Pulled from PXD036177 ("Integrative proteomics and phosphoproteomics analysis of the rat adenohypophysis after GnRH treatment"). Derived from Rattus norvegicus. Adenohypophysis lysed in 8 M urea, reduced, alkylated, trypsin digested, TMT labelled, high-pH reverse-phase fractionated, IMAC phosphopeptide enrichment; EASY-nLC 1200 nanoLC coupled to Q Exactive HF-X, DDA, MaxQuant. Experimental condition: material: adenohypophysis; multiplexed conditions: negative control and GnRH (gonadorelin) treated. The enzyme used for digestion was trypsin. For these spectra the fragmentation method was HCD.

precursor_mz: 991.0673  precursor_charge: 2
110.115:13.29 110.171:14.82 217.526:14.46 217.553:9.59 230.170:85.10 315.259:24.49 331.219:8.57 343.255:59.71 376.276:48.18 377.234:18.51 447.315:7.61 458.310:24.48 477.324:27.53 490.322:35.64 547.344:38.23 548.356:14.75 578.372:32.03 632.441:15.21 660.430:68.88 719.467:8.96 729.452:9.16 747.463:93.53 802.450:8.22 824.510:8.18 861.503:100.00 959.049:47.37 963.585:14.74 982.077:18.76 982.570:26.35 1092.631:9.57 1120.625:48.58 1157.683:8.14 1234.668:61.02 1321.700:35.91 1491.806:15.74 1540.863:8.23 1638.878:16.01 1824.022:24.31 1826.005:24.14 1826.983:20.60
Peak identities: 376.276: y(1); 477.324: y(2); 578.372: y(3); 861.503: y(5); 1234.668: y(8); 1321.700: y(9); 1491.806: y(11); 1638.878: y(12); 343.255: b(1); 490.322: b(2); 547.344: b(3); 660.430: b(4); 747.463: b(5); 1120.625: b(8); 729.452: b(5)-H2O; 315.259: a(1); 719.467: a(5); 1092.631: a(8); 230.170: cleaved tag
Assignment: (tmt)-LFGLSPFEPWTTK(tmt), probability 0.99
Formula: C91[13C]8H147N17[15N]2O23; Calculated monoisotopic mass: 1980.1126 Da; Bonds covered: 9 of 12; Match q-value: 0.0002; From protein: NADH dehydrogenase [ubiquinone] 1 alpha subcomplex subunit 9, mitochondrial (Ndufa9, Q5BK63); Position in protein: 304-316; Observed mass: 1980.120 Da